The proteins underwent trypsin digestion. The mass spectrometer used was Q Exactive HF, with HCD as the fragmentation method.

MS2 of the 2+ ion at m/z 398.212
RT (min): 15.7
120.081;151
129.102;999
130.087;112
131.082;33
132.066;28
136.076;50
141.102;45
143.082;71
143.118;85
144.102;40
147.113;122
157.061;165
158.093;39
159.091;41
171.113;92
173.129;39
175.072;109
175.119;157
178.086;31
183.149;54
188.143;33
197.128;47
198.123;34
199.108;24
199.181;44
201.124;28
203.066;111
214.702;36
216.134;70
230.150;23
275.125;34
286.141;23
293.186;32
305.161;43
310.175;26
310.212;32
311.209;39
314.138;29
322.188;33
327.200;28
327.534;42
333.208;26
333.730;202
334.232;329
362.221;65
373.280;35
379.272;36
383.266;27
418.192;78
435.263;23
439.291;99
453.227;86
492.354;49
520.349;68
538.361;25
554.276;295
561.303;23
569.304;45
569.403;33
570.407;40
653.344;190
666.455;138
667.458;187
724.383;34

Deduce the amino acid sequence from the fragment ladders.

Precursor (2+) at m/z 398.212: neutral mass 794.409 Da.

y series, C-terminal end first, starting from the mass of water plus a proton (19.018):
y1 175.119: +156.101 = R
y2 322.188: +147.069 = F
y3 453.227: +131.039 = M
y4 554.276: +101.049 = T
y5 653.344: +99.068 = V
y6 724.383: +71.039 = A
MH+ - last y ion: 71.03 = A

Assigned peptide AAVTMFR, theoretical mass 794.411 Da.

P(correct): 0.99
Ion assignments: y1 (175.12) | y2 (322.19) | y3 (453.23) | y4 (554.28) | y5 (653.34) | y6 (724.38) | b2 (143.08) | y1-NH3 (158.09) | y2-NH3 (305.16) | imm(F) (120.08)